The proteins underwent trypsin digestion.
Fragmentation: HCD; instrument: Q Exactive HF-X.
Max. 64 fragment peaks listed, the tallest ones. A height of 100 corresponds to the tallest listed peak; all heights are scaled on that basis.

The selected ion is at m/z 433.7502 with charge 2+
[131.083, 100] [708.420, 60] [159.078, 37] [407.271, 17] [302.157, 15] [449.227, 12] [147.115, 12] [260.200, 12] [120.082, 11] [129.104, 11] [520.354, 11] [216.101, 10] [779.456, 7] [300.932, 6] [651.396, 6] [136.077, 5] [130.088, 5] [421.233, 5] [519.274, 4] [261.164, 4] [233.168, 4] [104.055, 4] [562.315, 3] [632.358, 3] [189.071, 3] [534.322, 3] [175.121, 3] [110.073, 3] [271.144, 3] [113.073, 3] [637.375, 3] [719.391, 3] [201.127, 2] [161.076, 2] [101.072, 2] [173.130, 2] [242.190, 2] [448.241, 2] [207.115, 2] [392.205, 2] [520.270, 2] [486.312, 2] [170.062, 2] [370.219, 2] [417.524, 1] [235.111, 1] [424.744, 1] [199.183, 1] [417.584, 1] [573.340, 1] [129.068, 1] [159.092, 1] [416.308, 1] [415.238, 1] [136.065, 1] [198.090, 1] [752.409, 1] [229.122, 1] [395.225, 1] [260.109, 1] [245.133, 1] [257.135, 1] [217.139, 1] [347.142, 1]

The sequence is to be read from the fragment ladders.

Neutral mass 865.486 Da (precursor m/z 433.7502, 2+).

Here is the y series, read from the C-terminus and starting from water plus a proton (19.018):
y1 147.115: +128.097 = K
y2 260.200: +113.085 = L/I
y3 407.271: +147.071 = F
y4 520.354: +113.083 = L/I
y5 651.396: +131.042 = M
y6 708.420: +57.024 = G
y7 779.456: +71.036 = A
Difference between MH+ and the last y ion: 87.04 = S

The b-ion series, read from the N-terminus, with a start of 1.007 (one proton):
b2 159.078: +158.071 = perhaps A + S, or G + T (order unknown)
b3 216.101: +57.023 = G
b4 347.142: +131.041 = M

For the matched peptide, SAGMIFLK, the calculated mass is 865.473 Da. The steps do not tell L from I, so the letters chosen there are not shown by the ladders.

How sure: 0.99
What each peak is:
- int. AG-CO, 101.072
- imm. M, 104.055
- imm. F, 120.082
- int. AG, 129.068
- y1-H2O, 129.104
- y1-NH3, 130.088
- a2, 131.083
- y1, 147.115
- b2, 159.078
- int. GM-CO, 161.076
- int. GM, 189.071
- b3-H2O, 198.090
- b3, 216.101
- int. MI-CO, 217.139
- int. IF-CO, 233.168
- y2-H2O, 242.190
- int. MI, 245.133
- int. AGM, 260.109
- y2, 260.200
- int. IF, 261.164
- int. GMI, 302.157
- b4, 347.142
- int. MIF, 392.205
- y3, 407.271
- p-H2O^2, 424.744
- int. GMIF, 449.227
- y4, 520.354
- y5, 651.396
- y6, 708.420
- y7, 779.456